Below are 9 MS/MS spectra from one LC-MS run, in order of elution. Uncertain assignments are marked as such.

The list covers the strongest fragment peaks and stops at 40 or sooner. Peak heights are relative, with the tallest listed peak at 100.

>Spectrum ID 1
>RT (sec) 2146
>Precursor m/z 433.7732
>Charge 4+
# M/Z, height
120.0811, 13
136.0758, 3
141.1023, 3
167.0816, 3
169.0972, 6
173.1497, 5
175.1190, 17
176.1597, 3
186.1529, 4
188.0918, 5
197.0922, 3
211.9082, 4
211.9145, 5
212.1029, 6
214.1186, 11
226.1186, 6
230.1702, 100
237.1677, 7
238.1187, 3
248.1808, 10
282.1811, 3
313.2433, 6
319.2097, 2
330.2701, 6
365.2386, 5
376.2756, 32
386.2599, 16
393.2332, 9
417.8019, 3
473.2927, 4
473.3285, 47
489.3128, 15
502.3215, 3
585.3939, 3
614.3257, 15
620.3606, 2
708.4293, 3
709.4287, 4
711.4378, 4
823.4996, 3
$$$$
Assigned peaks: 120.08 -> immonium F, 230.17 -> intact tag, 237.17 -> y2^2, 330.27 -> a1, 376.28 -> y1, 473.33 -> y2, 489.31 -> b4^2, 620.36 -> internal-FK[TMT6plex]D
Peptide matches:
  K[TMT6plex]FK[TMT6plex]DPNAPK[TMT6plex] (0.25)
  [TMT6plex]-KFK[TMT6plex]DPNAPK[TMT6plex] (0.25)

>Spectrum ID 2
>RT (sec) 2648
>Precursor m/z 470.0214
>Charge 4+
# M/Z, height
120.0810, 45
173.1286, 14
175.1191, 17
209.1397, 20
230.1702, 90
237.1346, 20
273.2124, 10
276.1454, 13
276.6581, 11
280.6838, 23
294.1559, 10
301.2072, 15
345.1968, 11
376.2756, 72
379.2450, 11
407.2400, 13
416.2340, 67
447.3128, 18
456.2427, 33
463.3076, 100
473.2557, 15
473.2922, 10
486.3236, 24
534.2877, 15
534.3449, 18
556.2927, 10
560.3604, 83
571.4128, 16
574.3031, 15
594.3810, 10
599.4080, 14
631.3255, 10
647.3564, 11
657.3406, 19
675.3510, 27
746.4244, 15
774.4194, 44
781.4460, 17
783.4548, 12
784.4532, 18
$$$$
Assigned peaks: 209.14 -> internal-VH-CO, 230.17 -> intact tag, 237.13 -> internal-VH, 273.21 -> a1, 280.68 -> y3^2, 294.16 -> internal-HVG, 301.21 -> b1, 376.28 -> y1, 407.24 -> internal-HVGI, 416.23 -> b2, 456.24 -> b7^2, 463.31 -> y2, 473.26 -> b3, 534.29 -> b9^2, 556.29 -> b4-H2O, 560.36 -> y3, 574.30 -> b4, 647.36 -> a5, 657.34 -> b5-H2O, 675.35 -> b5, 746.42 -> a6, 774.42 -> b6
Peptide matches:
  [TMT6plex]-AN[Deamidated]GTTVHVGIHPSK[TMT6plex] (0.99)
Calculated mass: 1876.0572 Da | Matched intensity: 72% | Bonds covered: 11 of 13 | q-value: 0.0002 | Order not shown by the fragments: V8-G9, I10-H11

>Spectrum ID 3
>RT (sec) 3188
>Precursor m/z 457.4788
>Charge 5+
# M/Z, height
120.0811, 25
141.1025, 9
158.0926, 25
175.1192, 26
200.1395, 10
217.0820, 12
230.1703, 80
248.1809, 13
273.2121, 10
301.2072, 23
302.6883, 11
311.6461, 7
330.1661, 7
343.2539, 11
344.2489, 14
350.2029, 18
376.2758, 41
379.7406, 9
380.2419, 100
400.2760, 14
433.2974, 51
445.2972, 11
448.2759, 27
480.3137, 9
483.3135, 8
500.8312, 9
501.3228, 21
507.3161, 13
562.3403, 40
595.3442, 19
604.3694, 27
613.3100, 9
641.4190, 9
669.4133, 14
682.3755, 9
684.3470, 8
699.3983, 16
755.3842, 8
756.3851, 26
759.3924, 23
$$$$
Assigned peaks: 230.17 -> intact tag, 330.17 -> internal-SEI, 350.20 -> y4^2, 376.28 -> y1, 433.30 -> y2, 500.83 -> b5^2, 562.34 -> y3, 682.38 -> y4-NH3, 699.40 -> y4
Peptide matches:
  GK[TMT6plex]DIK[TMT6plex]GVSEIVHEGK[TMT6plex] (0.90)
Calculated mass: 2282.3567 Da | Matched intensity: 33% | Bonds covered: 5 of 14 | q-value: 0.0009 | Species: Mus musculus | Order not shown by the fragments: G1-K5, G6-V11

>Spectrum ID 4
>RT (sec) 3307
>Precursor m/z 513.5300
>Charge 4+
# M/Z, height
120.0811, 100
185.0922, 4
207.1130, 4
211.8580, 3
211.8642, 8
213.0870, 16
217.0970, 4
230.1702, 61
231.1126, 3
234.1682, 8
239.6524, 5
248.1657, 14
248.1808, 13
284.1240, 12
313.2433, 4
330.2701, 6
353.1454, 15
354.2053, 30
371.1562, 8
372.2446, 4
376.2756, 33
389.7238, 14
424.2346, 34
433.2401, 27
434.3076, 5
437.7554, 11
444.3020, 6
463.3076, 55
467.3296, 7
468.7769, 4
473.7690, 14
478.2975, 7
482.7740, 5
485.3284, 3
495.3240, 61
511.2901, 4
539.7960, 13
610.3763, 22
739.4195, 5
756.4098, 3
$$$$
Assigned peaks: 120.08 -> immonium F, 185.09 -> internal-PD-CO, 213.09 -> internal-PD, 230.17 -> intact tag, 239.65 -> b2-NH3^2, 248.17 -> b2^2, 284.12 -> internal-PDA, 330.27 -> a1, 354.21 -> b4^2, 371.16 -> internal-PDAS, 376.28 -> y1, 389.72 -> b5^2, 424.23 -> b6-H2O^2, 433.24 -> b6^2, 463.31 -> y2, 467.33 -> a2, 473.77 -> b7-H2O^2, 478.30 -> b2-NH3, 482.77 -> b7^2, 495.32 -> b2, 539.80 -> b8^2, 610.38 -> y3, 739.42 -> y4
Peptide matches:
  [TMT6plex]-KHPDASVNFSEFSK[TMT6plex] (0.50)
  K[TMT6plex]HPDASVNFSEFSK[TMT6plex] (0.50)

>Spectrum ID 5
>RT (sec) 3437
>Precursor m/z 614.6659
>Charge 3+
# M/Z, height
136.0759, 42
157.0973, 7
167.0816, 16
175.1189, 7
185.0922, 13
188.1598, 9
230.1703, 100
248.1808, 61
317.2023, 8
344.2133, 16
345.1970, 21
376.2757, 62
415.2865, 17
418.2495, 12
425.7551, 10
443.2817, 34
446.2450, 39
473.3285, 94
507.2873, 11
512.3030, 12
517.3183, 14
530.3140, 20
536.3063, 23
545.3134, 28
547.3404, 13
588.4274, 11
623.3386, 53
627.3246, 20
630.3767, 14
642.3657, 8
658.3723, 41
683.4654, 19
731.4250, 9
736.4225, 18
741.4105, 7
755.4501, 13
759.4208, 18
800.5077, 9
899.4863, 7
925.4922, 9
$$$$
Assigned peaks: 136.08 -> immonium Y, 157.10 -> internal-GV, 167.08 -> internal-PS-H2O, 185.09 -> internal-PS, 230.17 -> intact tag, 344.21 -> b2, 376.28 -> y1, 415.29 -> a3, 443.28 -> b3, 512.30 -> b4-H2O, 530.31 -> b4, 536.31 -> y2, 623.34 -> y3, 630.38 -> a5, 658.37 -> b5, 731.43 -> a6, 736.42 -> y4, 741.41 -> b6-H2O, 759.42 -> b6, 899.49 -> y5, 925.49 -> b8-H2O
Peptide matches:
  [TMT6plex]-GGVSQTPSYLSC[Carbamidomethyl]K[TMT6plex] (0.99)
Calculated mass: 1840.9759 Da | Matched intensity: 57% | Bonds covered: 10 of 12 | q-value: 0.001 | Order not shown by the fragments: G1-G2, P7-S8

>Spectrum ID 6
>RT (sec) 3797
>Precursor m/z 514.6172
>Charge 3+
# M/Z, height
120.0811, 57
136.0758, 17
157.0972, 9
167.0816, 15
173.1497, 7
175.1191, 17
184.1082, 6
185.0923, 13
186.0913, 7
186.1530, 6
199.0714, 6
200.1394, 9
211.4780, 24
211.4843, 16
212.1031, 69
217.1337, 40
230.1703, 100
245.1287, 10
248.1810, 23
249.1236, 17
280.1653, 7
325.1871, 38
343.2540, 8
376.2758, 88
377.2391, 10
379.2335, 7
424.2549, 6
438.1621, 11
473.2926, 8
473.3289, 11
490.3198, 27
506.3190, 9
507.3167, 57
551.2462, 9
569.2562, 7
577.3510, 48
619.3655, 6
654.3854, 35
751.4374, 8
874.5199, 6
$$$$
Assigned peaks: 230.17 -> intact tag, 325.19 -> internal-PNL, 376.28 -> y1, 424.25 -> internal-PNLV, 438.16 -> b4-H2O, 473.29 -> y2-NH3, 490.32 -> y2, 551.25 -> b5-H2O, 569.26 -> b5, 577.35 -> y3, 874.52 -> y6
Peptide matches:
  EDPNLVPSISNK[TMT6plex] (0.90)
Calculated mass: 1540.8300 Da | Matched intensity: 40% | Bonds covered: 5 of 11 | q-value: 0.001 | Order not shown by the fragments: E1-L5, P7-I9

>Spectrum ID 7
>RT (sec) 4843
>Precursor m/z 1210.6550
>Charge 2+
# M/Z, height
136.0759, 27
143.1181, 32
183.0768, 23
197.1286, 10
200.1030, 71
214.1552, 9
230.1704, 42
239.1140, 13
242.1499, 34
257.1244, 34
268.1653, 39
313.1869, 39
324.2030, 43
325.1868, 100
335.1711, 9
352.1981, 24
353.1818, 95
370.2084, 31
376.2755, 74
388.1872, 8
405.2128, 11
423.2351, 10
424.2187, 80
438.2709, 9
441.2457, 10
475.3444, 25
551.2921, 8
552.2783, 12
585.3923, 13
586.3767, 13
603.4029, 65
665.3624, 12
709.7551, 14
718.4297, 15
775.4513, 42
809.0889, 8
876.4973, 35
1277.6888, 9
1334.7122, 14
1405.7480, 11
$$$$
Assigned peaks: 136.08 -> immonium Y, 183.08 -> b2-NH3, 200.10 -> b2, 214.16 -> internal-QL-CO, 230.17 -> intact tag, 239.11 -> b3-H2O, 242.15 -> internal-QL, 257.12 -> b3, 313.19 -> internal-IAQ, 352.20 -> b4-H2O, 353.18 -> b4-NH3, 370.21 -> b4, 376.28 -> y1, 405.21 -> internal-QLY, 423.24 -> b5-H2O, 424.22 -> b5-NH3, 441.25 -> b5, 475.34 -> y2, 551.29 -> b6-H2O, 552.28 -> b6-NH3, 585.39 -> y3-H2O, 586.38 -> y3-NH3, 603.40 -> y3, 665.36 -> b7-NH3, 718.43 -> y4, 775.45 -> y5, 876.50 -> y6, 1277.69 -> y10, 1334.71 -> y11, 1405.75 -> y12
Peptide matches:
  QAGIAQLYGIAGSTNVTGDQVK[TMT6plex] (0.99)
Calculated mass: 2419.2910 Da | Matched intensity: 77% | Bonds covered: 13 of 21 | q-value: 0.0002 | Species: Mus musculus | Order not shown by the fragments: Q1-A2, Q6-I10, S13-V16

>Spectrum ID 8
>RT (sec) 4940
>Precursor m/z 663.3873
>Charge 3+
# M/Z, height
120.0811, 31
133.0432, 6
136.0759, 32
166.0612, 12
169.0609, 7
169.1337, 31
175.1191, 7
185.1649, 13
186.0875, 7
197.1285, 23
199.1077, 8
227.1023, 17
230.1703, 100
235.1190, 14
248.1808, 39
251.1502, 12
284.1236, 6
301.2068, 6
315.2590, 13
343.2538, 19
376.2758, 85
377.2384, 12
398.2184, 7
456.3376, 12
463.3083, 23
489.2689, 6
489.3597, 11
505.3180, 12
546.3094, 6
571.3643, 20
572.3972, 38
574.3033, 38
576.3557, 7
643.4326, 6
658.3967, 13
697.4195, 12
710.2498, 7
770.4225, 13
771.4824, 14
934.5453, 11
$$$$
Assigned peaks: 136.08 -> immonium Y, 230.17 -> intact tag, 284.12 -> internal-PEG, 315.26 -> a1, 343.25 -> b1, 376.28 -> y1, 456.34 -> b2, 571.36 -> b3, 572.40 -> y3, 643.43 -> y4, 658.40 -> b4, 771.48 -> b5, 934.55 -> b6
Peptide matches:
  [TMT6plex]-LIN[Deamidated]SLYPEGQAPVK[TMT6plex] (0.99)
Calculated mass: 1987.1396 Da | Matched intensity: 49% | Bonds covered: 9 of 13 | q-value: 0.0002 | Species: Mus musculus | Order not shown by the fragments: P7-Q10, P12-V13

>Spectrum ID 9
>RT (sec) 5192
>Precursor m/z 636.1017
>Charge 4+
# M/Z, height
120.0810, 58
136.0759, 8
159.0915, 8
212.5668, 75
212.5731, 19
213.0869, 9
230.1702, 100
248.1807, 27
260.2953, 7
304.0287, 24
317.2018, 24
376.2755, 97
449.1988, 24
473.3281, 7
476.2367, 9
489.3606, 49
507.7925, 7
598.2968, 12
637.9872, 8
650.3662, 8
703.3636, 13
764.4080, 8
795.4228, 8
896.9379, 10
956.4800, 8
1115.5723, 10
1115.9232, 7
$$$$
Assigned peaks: 120.08 -> immonium F, 136.08 -> immonium Y, 230.17 -> intact tag, 317.20 -> b1, 376.28 -> y1, 489.36 -> y2, 507.79 -> y6^2, 650.37 -> b4, 703.36 -> y9^2, 764.41 -> b9^2, 896.94 -> b11^2
Peptide matches:
  [TMT6plex]-SIYGEK[TMT6plex]FEDENFILK[TMT6plex] with a sodium ion in place of a proton (+21.982 Da) (unlocalised) (0.90)
Species: Mus musculus

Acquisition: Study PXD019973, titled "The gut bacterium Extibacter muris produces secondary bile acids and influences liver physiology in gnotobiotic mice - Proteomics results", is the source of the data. The material is from Mus musculus. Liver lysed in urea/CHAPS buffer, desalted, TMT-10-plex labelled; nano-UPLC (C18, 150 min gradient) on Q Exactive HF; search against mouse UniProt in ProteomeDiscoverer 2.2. Conditions of this sample: material: liver. The protease here was trypsin. The experiment used Q Exactive HF as its mass spectrometer.